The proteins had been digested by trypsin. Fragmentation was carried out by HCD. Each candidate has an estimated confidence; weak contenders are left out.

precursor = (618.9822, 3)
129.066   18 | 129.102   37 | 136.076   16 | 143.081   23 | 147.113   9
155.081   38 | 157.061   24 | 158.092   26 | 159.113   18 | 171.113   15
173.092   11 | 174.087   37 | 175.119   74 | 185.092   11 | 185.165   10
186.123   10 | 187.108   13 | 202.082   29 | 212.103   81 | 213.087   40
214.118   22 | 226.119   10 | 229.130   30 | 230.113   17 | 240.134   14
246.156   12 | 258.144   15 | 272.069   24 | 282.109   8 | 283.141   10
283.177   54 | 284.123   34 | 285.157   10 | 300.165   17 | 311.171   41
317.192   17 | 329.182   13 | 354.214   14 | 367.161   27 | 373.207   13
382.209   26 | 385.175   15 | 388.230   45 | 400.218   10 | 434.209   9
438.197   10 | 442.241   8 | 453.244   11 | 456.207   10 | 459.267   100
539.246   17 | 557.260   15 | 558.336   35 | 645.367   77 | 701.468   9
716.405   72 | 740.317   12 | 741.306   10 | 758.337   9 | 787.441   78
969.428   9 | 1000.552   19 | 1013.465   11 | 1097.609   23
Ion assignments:
143.08 internal-AA
155.08 internal-PG
158.09 y1-17
159.11 internal-SV-28
171.11 internal-VA
173.09 internal-AT
174.09 a2
175.12 y1
185.09 internal-SP
187.11 internal-SV
202.08 b2
212.10 internal-PGG
213.09 internal-PD
214.12 internal-GGV
229.13 y2-17
230.11 internal-AAS
240.13 internal-ASV-18
246.16 y2
258.14 internal-ASV
282.11 b3-17
284.12 internal-PDA
285.16 internal-GGVA
300.17 y3-17
311.17 internal-PGGV
317.19 y3
329.18 internal-VAAS
382.21 internal-PGGVA
388.23 y4
442.24 y5-17
453.24 internal-PGGVAA
456.21 internal-PDATA
459.27 y5
557.26 internal-PDATAT
558.34 y6
645.37 y7
716.41 y8
740.32 b8-18
741.31 b8-17
758.34 b8
787.44 y9
969.43 b11
1000.55 y12
1097.61 y13
Likeliest peptide: NSPDATATPGGVAASVAAAAR
Assignment confidence: very high
Not ruled out: -
Modified residues: none | Elemental formula: C76H127N25O29 | Calculated monoisotopic mass: 1853.9232 Da | Mass error: +0.9 ppm | Share of listed intensity explained: 78% | Order not shown by the fragments: N1-S2, P3-T8